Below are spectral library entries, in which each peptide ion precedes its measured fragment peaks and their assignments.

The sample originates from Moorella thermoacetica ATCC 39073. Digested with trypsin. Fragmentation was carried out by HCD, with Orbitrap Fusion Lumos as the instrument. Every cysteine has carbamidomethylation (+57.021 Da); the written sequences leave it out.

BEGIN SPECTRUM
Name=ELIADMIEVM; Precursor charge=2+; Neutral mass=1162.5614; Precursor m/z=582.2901
  110.071 <16>
  120.081 <43>
  133.032 <18>
  136.076 <100>
  147.113 <14>
  150.059 <71> y1
  159.092 <12>
  169.134 <11>
  173.129 <23>
  175.119 <20>
  178.237 <25>
  178.257 <31>
  183.150 <16>
  185.128 <12>
  185.165 <14>
  197.129 <17>
  201.123 <39>
  211.144 <14>
  213.160 <14>
  215.139 <24> a2
  226.119 <14>
  227.102 <30>
  229.119 <31>
  242.150 <15>
  243.133 <34> b2
  249.127 <38> y2
  254.150 <13>
  294.182 <16>
  298.139 <13>
  300.156 <13> internal IAD
  310.214 <15>
  324.228 <13>
  338.207 <13> b3-18
  340.188 <22>
  356.219 <12> b3
  365.220 <13>
  397.207 <16>
  398.213 <20>
  407.267 <22>
  425.278 <26>
  461.220 <16>
  469.193 <25>
  494.262 <22>
  524.271 <34> b5-18
  525.747 <34>
  542.281 <16> b5
  554.303 <12>
  560.236 <27>
  565.290 <13>
  570.332 <32>
  571.335 <38>
  588.344 <27>
  589.340 <26>
  655.316 <18> b6-18
  673.321 <45> b6
  733.371 <26>
  746.402 <16>
  768.405 <11> b7-18
  786.413 <14> b7
  802.370 <13>
  814.442 <17>
  815.442 <34>
  847.490 <13>
  915.456 <13> b8
END SPECTRUM
Estimated confidence: almost certain